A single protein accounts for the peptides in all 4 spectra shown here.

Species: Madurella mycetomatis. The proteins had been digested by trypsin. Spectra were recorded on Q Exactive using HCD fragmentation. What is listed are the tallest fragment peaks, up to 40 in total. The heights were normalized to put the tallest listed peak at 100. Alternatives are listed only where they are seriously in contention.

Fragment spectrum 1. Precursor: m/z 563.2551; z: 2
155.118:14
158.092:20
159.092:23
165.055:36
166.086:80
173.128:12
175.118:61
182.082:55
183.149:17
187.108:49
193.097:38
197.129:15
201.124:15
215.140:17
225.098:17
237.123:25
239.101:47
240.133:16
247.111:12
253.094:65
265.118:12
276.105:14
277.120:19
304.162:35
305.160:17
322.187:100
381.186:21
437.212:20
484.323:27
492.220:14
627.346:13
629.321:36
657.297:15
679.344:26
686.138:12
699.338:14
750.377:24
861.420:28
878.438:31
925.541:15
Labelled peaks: [(182.082, "y1+"), (239.101, "y2+"), (437.212, "y7++"), (253.094, "b2+"), (381.186, "b3+"), (657.297, "b5+"), (492.220, "b4-H2O+"), (225.098, "a2+")]
Suggested sequence: DHKEFVMGY [98%]

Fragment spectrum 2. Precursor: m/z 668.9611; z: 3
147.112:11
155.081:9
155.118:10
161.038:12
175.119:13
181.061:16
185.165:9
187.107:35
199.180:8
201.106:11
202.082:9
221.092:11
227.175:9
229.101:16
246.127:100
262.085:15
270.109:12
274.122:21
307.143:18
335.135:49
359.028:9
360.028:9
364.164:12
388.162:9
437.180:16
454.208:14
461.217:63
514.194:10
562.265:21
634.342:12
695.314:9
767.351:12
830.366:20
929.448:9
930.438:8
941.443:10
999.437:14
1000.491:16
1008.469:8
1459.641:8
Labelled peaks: [(147.112, "y1+"), (307.143, "y2+"), (364.164, "y3+"), (461.217, "y4+"), (562.265, "y5+"), (830.366, "y7+"), (1459.641, "y13+"), (274.122, "b2+"), (388.162, "b3+"), (246.127, "a2+"), (155.081, "int(PG)"), (202.082, "int(NS)"), (270.109, "int(PGD)")]
Suggested sequence: C(cam)LNSAPGDNFVHMTPGC(cam)K [99%]

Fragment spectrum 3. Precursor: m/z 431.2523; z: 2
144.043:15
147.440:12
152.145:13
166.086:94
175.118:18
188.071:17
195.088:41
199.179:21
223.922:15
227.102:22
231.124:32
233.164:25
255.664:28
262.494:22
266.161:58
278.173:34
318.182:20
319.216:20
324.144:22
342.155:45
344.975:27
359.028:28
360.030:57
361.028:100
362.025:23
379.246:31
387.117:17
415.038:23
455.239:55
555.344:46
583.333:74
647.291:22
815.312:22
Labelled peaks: [(166.086, "y1+"), (266.161, "b2+"), (583.333, "b5+"), (555.344, "a5+"), (318.182, "int(GFL)"), (342.155, "int(HGF)"), (455.239, "int(HGFL)")]
Suggested sequence: KHGFLIF [90%]

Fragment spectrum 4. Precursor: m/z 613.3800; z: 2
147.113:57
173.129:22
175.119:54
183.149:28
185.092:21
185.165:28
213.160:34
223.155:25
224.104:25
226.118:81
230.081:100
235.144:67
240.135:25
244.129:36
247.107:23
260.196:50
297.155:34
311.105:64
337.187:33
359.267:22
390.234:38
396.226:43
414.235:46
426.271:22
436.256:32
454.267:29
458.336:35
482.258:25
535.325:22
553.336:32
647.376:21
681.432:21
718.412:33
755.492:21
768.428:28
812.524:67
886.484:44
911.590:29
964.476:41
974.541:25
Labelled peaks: [(147.113, "y1+"), (260.196, "y2+"), (359.267, "y3+"), (458.336, "y4+"), (755.492, "y7+"), (812.524, "y8+"), (911.590, "y9+"), (414.235, "b4+"), (768.428, "b8+"), (297.155, "b3-H2O+"), (396.226, "b4-H2O+")]
Suggested sequence: ADKVGPSIVVLK [99%]

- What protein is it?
  Orotidine 5'-phosphate decarboxylase (MMYC01_201197, A0A175VS03).

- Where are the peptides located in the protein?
  ADKVGPSIVVLK (54-65), KHGFLIF (92-98), DHKEFVMGY (277-285), CLNSAPGDNFVHMTPGCK (290-307).

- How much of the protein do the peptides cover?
  Together they cover 46 out of 375 residues (12%).